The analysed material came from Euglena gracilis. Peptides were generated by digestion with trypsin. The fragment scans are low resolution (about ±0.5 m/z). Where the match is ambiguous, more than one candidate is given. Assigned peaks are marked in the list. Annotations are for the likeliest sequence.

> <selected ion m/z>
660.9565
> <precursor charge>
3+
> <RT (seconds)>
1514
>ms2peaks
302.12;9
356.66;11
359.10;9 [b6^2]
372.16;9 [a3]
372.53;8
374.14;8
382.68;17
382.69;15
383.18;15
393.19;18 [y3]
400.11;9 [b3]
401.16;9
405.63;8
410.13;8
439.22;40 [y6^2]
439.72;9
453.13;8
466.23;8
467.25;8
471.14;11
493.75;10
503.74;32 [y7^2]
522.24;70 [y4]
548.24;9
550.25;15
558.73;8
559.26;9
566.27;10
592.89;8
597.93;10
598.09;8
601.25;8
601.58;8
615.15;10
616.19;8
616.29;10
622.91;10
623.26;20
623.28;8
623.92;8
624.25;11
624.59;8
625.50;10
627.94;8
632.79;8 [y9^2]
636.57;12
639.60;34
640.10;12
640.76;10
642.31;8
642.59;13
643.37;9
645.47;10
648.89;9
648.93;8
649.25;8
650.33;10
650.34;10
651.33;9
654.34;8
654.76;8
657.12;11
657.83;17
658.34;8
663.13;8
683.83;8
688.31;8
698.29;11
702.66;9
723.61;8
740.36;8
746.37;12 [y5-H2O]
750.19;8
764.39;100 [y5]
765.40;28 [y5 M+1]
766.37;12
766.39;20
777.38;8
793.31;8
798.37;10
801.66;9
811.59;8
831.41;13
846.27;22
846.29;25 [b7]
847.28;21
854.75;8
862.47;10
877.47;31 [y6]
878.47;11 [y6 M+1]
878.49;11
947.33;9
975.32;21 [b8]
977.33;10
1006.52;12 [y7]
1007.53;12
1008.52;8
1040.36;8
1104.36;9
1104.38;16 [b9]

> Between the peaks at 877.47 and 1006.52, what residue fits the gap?
Gap 129.05: glutamate (E), residue mass 129.04.

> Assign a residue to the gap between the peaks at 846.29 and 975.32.
Delta = 129.03; match: glutamate (E) (residue mass 129.04).

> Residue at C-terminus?
R, arginine.

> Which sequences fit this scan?
M[Oxidation]HDTDTEEEIK[GG]EAFR - secure, 99%

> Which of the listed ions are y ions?
y3, y4, y5, y6, y7 and y9.

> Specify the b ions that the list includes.
b3, b6, b7, b8 and b9.